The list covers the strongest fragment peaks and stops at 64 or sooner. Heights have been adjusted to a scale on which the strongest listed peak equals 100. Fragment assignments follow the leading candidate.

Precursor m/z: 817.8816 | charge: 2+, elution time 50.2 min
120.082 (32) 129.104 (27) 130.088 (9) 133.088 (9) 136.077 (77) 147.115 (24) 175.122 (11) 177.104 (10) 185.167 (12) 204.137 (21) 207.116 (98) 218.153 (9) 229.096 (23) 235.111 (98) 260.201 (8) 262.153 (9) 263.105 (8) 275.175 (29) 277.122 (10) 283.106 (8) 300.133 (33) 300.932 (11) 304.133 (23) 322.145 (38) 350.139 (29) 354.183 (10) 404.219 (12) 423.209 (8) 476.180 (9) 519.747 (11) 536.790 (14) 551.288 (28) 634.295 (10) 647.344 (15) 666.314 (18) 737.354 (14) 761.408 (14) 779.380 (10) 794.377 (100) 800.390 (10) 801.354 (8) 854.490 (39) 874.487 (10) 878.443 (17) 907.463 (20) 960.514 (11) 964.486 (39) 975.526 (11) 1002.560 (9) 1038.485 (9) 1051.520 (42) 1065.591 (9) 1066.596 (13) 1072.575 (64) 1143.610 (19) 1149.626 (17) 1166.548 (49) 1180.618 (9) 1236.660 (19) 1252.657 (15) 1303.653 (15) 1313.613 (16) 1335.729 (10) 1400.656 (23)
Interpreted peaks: 147.115 -> y1 +K, 204.137 -> y2 +G, 275.175 -> y3 +A, 404.219 -> y4 +E, 551.288 -> y5 +F, 666.314 -> y6 +D, 737.354 -> y7 +A, 794.377 -> y8 +G, 907.463 -> y9 +I, 964.486 -> y10 +G, 1051.520 -> y11 +S, 1166.548 -> y12 +D, 1313.613 -> y13 +F, 1400.656 -> y14 +S, 235.111 -> b2 +YA, 322.145 -> b3 +S, 129.104 -> y1-18, 130.088 -> y1-17, 304.133 -> b3-18, 207.116 -> a2, 263.105 -> int(FD), 277.122 -> int(FE), 350.139 -> int(SFD), 120.082 -> immonium F, 136.077 -> immonium Y
What it could be:
1. YASFDSGIGADFEAGK [firm]
Calculated monoisotopic mass: 1633.7260 Da; Precursor error: +13.8 ppm; Explained intensity: 61%; Backbone bonds with an ion: 14 of 15; Protein match: Xylose isomerase (xylA, A0AB35FZT3); Protein positions: 389-404; Taxon: Leuconostoc gelidum; Observed mass: 1633.749 Da

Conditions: Conditions of this sample: material: bacterial cells; medium: meat simulation medium; time: exponential growth phase. Cleaved with trypsin. Fragmentation by HCD; spectra measured on Q Exactive HF-X.